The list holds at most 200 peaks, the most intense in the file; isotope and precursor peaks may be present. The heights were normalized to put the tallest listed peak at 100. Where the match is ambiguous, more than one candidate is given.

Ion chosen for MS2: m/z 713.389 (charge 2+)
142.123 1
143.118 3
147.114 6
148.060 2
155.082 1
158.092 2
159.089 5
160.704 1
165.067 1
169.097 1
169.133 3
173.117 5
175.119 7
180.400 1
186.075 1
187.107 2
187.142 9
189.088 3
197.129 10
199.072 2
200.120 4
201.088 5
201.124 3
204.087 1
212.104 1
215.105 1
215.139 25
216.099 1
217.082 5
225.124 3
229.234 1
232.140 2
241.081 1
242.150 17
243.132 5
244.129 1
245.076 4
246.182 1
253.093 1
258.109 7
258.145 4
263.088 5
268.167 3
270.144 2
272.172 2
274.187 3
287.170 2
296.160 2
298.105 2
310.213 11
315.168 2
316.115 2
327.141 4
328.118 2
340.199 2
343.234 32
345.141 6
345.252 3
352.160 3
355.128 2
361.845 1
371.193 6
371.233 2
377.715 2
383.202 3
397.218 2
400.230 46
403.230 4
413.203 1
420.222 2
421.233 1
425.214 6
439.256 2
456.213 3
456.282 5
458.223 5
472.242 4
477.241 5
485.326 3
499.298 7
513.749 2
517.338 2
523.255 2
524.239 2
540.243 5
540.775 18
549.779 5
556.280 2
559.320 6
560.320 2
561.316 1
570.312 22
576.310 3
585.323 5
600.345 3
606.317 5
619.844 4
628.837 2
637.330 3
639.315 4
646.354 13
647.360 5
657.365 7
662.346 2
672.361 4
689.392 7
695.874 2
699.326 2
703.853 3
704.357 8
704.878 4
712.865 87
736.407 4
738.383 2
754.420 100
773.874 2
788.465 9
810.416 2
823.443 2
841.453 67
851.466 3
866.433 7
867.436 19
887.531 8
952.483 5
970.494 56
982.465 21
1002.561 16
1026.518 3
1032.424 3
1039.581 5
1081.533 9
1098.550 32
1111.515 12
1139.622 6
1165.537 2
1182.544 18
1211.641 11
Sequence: LTIQESPGTVPAGR (confidence 99%)
Share of listed intensity explained: 53% | Backbone bonds with an ion: 11 of 13 | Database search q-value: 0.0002 | Residues whose order the peaks leave open: L1-T2, P11-A12
Fragment ions: int PG at 155.082, y(1)-NH3 at 158.092, int PA at 169.097, y(1) at 175.119, a(2) at 187.142, b(2)-H2O at 197.129, int ES-H2O at 199.072, int TV at 201.124, b(2) at 215.139, int ES at 217.082, y(2) at 232.140, int IQ at 242.150, int QE at 258.109, int GTV at 258.145, int VPA at 268.167, b(3)-H2O at 310.213, int QES at 345.141, int IQE at 371.193, y(8)++ at 377.715, y(4)-NH3 at 383.202, y(4) at 400.230, y(9)++ at 421.233, b(4)-NH3 at 439.256, b(4) at 456.282, int IQES at 458.223, int TIQE at 472.242, y(10)-NH3++ at 477.241, y(5) at 499.298, y(11)-H2O++ at 540.775, y(11)++ at 549.779, b(5) at 585.323, y(6) at 600.345, y(12)++ at 606.317, y(7) at 657.365, b(6) at 672.361, prec-NH3++ at 704.878, y(8)-H2O at 736.407, y(8) at 754.420, y(9)-H2O at 823.443, y(9) at 841.453, y(10)-H2O at 952.483, y(10) at 970.494, y(11)-NH3 at 1081.533, y(11) at 1098.550, y(12) at 1211.641
Probable co-eluting peptide: STVHDVVLVGGSTR (2+), giving b(2) at 189.088, y(4) at 420.222, b(4) at 425.214, b(5) at 540.243, y(6) at 576.310, y(7) at 689.392, y(8) at 788.465, b(8) at 851.466, y(9) at 887.531, y(10) at 1002.561, y(11) at 1139.622

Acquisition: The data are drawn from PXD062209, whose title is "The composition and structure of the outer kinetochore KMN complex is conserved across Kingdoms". Sample origin: Arabidopsis thaliana. Sample details: material: cell suspension culture; extract: GSrhino affinity purification, on-bead digest. The peptides come from proteins digested with trypsin. Instrument = Q Exactive.